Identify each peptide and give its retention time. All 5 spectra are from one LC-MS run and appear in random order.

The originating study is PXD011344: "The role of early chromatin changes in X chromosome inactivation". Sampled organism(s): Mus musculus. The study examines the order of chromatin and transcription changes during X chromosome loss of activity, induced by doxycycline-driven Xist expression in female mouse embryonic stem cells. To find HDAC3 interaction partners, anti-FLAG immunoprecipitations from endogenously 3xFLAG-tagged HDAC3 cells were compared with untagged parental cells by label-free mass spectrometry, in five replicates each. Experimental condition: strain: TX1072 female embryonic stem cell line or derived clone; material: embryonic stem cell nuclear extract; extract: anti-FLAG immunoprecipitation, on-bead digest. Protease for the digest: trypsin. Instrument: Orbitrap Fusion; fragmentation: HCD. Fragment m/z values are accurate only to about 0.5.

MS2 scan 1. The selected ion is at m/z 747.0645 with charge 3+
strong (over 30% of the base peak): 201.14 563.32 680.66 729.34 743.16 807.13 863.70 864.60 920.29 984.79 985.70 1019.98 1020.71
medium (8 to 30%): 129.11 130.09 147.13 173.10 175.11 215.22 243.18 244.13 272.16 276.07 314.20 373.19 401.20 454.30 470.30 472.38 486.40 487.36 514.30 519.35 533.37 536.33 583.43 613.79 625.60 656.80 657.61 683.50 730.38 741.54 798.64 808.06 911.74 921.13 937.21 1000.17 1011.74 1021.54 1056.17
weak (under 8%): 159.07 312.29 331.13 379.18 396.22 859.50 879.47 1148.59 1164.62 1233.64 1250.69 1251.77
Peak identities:
- a_2, 173.10
- y_1, 175.11
- b_2, 201.14
- a_3, 244.13
- b_3, 272.16
- y_2-NH3 or b_6 2+, 314.20
- y_2, 331.13
- a_4, 373.19
- b_4, 401.20
- y_8 2+ or a_5, 486.40
- b_5, 514.30
- y_15 3+, 613.79
- y_16 3+, 656.80
- y_17 3+, 680.66
- y_12 2+, 743.16
- y_13 2+, 807.13
- y_14 2+, 863.70
- y_15 2+, 920.29
- y_16 2+, 984.79
- y_17 2+, 1019.98
- b_11-H2O, 1250.69
- b_11-H2O iso1, 1251.77
Matches:
1) AEAELLQQQKELAQEQARR | near certain, 99%
Elution time: 24.6 minutes

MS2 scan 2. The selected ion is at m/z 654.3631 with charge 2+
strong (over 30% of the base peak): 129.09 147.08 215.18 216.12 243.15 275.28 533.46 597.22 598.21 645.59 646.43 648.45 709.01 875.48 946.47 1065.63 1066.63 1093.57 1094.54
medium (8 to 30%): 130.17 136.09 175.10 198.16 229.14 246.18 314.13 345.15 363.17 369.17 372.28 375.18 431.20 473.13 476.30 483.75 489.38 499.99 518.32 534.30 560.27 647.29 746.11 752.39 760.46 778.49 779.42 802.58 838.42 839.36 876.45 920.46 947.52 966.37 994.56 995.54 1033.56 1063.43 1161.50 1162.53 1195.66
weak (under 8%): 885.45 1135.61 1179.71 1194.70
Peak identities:
- y_1-H2O, 129.09
- y_1, 147.08
- a_2, 215.18
- b_2, 243.15
- y_2, 275.28
- b_3, 314.13
- y_3-H2O, 372.28
- y_4, 518.32
- y_9 2+, 533.46
- precursor-H2O 2+, 645.59
- y_5-NH3, 648.45
- y_6-H2O, 760.46
- y_6, 778.49
- y_6 iso1, 779.42
- y_8, 994.56
- b_9, 1033.56
- y_9, 1065.63
- y_9 iso1, 1066.63
- b_10, 1161.50
- b_10 iso1, 1162.53
- y_10, 1194.70
Matches:
1) LEASELFKDKK | near certain, 99%
Elution time: 15.4 minutes

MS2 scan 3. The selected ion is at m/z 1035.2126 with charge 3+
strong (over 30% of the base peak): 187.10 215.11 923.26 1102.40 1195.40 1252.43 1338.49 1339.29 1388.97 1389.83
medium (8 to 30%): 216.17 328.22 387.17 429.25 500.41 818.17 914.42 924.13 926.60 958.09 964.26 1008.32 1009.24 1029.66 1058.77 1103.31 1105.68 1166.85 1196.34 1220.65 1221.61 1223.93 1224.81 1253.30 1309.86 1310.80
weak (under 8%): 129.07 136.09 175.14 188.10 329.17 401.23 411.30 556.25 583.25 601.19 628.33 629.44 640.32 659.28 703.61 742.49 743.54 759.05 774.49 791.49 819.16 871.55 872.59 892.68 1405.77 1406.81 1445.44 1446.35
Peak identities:
- immonium Y, 136.09
- y_1, 175.14
- a_2, 187.10
- b_2, 215.11
- b_3, 328.22
- b_4-H2O, 411.30
- b_4, 429.25
- y_4, 500.41
- b_6, 601.19
- b_7-H2O, 640.32
- y_12 2+, 703.61
- y_6, 742.49
- y_14 2+, 818.17
- y_7, 871.55
- y_26 3+, 892.68
- y_16-H2O 2+ or y_16-NH3 2+, 914.42
- y_16 2+, 923.26
- y_28 3+, 964.26
- y_18 2+, 1008.32
- y_19 2+, 1058.77
- y_20 2+, 1102.40
- y_9, 1105.68
- y_21 2+, 1166.85
- y_22 2+, 1195.40
- y_10, 1220.65
- y_10 iso1, 1221.61
- y_23 2+, 1223.93
- y_24 2+, 1252.43
- y_25 2+, 1309.86
- y_26 2+, 1338.49
- y_27 2+, 1388.97
- y_12, 1405.77
- y_12 iso1, 1406.81
- y_28 2+, 1445.44
Matches:
1) TLLTGDGGGESTGLPLTQGKDAYELEVLLR | near certain, 99%
Elution time: 94.5 minutes

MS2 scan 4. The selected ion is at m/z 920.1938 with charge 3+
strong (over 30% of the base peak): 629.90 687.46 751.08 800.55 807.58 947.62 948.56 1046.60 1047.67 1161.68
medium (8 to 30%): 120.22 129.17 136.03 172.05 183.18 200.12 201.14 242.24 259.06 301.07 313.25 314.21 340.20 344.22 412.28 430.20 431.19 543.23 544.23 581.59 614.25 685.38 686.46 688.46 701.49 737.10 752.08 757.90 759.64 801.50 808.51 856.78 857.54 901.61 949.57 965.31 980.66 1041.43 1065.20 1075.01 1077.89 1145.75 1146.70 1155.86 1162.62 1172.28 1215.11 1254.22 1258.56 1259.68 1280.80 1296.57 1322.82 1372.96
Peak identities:
- immonium F, 120.22
- y_1-H2O, 129.17
- b_2-NH3, 183.18
- b_2, 200.12
- b_3, 313.25
- y_6 2+, 344.22
- b_4, 412.28
- b_11 2+, 581.59
- b_12 2+, 629.90
- b_13 2+, 686.46
- y_6, 687.46
- y_6 iso1, 688.46
- b_14 2+ or y_13 2+, 751.08
- y_7, 800.55
- y_7 iso1, 801.50
- b_15 2+, 807.58
- y_8 or b_9, 947.62
- y_9 or b_10, 1046.60
- y_10, 1145.75
- y_10 iso1, 1146.70
- b_11, 1161.68
- b_11 iso1, 1162.62
Matches:
1) AQLVVIAHDVDPIELVVFLPALCRK | near certain, 99%
Elution time: 112.1 minutes

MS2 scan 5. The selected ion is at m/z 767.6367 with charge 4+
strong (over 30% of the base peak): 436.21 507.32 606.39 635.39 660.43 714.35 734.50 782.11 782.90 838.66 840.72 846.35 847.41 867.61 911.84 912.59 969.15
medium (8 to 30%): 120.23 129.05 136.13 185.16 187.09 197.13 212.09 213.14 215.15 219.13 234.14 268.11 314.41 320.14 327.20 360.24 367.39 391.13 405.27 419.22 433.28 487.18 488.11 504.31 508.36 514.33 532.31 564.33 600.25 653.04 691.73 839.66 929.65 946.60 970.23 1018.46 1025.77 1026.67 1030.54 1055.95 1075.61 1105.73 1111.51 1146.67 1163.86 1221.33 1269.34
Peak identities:
- immonium F, 120.23
- y_1-H2O, 129.05
- a_2, 187.09
- b_2-H2O, 197.13
- b_2, 215.15
- b_3-H2O, 268.11
- y_3, 360.24
- a_4, 405.27
- b_4, 433.28
- a_5, 504.31
- y_4, 507.32
- y_4 iso1, 508.36
- b_5-H2O, 514.33
- b_5, 532.31
- y_5, 564.33
- y_6, 635.39
- y_12 2+, 653.04
- y_7, 734.50
- y_14 2+, 782.11
- y_15 2+, 838.66
- y_23 3+, 846.35
- y_16 2+, 911.84
- y_9, 946.60
- y_17 2+, 969.15
- b_10, 1018.46
- y_18 2+, 1025.77
- y_10, 1075.61
- y_20 2+, 1105.73
Matches:
1) ITAFVPNDGCLNFIEENDEVLVAGFGRK | near certain, 99%
Elution time: 105.5 minutes